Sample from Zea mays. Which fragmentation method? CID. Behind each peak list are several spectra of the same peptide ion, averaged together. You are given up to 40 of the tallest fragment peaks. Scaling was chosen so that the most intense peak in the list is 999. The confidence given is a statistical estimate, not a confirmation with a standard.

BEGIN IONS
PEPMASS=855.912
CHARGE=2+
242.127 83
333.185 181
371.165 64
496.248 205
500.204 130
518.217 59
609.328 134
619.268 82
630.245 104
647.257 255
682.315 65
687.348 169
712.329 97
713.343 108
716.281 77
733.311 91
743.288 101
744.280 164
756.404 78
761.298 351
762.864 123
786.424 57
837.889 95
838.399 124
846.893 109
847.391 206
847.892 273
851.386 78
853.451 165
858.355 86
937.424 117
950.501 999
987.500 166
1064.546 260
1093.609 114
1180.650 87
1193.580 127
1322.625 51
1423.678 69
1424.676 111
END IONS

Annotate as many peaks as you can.
333.185 y(2) +WK, 496.248 y(3) +Y, 609.328 y(4) +L, 756.404 y(5) +F, 853.451 y(6) +P, 950.501 y(7) +P, 1064.546 y(8) +N, 1193.580 y(9) +E, 1322.625 y(10) +E, 1423.678 y(11) +T, 712.329 y(11)^2+, 762.864 y(12)^2+ +T, 518.217 b(4), 647.257 b(5) +E, 761.298 b(6) +N, 858.355 b(7) +P, 371.165 b(3)-H2O, 500.204 b(4)-H2O, 743.288 b(6)-H2O, 744.280 b(6)-NH3, 619.268 a(5), 733.311 a(6), 846.893 p-H2O^2+, 847.391 p-NH3^2+, 847.892 p-NH3^2+ M+1, 1424.676 y(11) M+1

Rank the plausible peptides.
WTTEENPPFLYWK (confident, 99%)

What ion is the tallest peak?
m/z: 950.501 | Ion: y(7) | Description: the last 7 residues (PPFLYWK), charge 1+